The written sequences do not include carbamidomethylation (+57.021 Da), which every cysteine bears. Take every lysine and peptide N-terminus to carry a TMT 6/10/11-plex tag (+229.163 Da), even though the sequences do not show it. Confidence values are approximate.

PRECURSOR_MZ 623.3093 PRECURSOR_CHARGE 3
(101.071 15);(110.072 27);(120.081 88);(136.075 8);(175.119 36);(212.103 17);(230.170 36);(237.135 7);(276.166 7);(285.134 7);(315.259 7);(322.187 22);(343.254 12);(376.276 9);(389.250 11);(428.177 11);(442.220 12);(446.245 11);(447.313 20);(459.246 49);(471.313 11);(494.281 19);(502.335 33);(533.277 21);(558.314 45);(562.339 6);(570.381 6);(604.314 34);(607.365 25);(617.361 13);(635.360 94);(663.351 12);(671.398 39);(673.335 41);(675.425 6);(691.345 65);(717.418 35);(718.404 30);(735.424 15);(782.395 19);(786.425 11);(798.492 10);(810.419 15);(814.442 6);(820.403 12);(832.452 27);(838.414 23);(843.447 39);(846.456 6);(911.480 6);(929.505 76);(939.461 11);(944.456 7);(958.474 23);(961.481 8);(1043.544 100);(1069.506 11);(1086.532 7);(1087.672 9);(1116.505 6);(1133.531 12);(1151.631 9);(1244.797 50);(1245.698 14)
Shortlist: {"EYIM[+15.9949]QDGDIVHFR": "firm, 99%"}
Error: -4.1 ppm
Bond coverage: 10 of 12
Ion assignments: 101.07 is imm(Q), 110.07 is imm(H), 120.08 is imm(F), 136.08 is imm(Y), 175.12 is y_1, 230.17 is cleaved tag, 237.14 is int. VH, 285.13 is int. HF, 322.19 is y_2, 442.22 is y_3-NH3, 459.25 is y_3, 494.28 is a_2, 558.31 is y_4, 607.37 is a_3, 635.36 is b_3, 671.40 is y_5, 782.40 is b_4, 786.43 is y_6, 843.45 is y_7, 846.46 is b_5-CH4SO, 958.47 is y_8, 961.48 is b_6-CH4SO, 1069.51 is y_9-NH3, 1086.53 is y_9, 1133.53 is b_8-CH4SO

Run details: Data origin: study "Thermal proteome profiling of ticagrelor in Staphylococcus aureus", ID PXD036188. The sample is from Staphylococcus aureus. Sample conditions: tmt mix: ticagrelor doses and temperatures (2D thermal proteome profiling). Digestion was done with trypsin. Spectra were acquired on Q Exactive.